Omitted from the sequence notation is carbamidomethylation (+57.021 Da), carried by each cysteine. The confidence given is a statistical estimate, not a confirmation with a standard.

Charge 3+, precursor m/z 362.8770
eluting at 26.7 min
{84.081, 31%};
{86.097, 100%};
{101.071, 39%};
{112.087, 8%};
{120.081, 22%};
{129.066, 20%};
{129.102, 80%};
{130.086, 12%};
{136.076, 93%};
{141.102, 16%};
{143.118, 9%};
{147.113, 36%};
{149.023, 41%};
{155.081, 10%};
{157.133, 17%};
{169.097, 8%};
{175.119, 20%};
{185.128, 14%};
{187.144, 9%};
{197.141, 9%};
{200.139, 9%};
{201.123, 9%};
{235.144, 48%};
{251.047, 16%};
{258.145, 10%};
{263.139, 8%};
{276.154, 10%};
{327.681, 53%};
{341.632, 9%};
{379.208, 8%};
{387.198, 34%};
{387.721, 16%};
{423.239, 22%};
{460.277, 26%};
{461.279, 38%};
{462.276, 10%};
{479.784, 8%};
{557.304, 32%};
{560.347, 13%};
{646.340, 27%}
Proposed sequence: GAIAKADELAK 0.99
Chemical formula: C47H83N13O16 | Monoisotopic mass: 1085.6081 Da | Error: +1.0 ppm | Intensity explained: 44% | Backbone bonds with an ion: 6 of 10 | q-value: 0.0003
Marked peaks:
* 86.097 = imm(L/I)
* 129.102 = y1-H2O+
* 101.071 = a2+
* 147.113 = y1+
* 84.081 = imm(K-NH3)
* 646.340 = y6+
* 460.277 = y4+
* 423.239 = y8++
* 129.066 = b2+
* 387.721 = y7++
* 130.086 = y1-NH3+
* 200.139 = y2-H2O+
* 201.123 = y2-NH3+
* 479.784 = y9++
* 379.208 = y7-NH3++

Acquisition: Proteins were proteolysed with trypsin.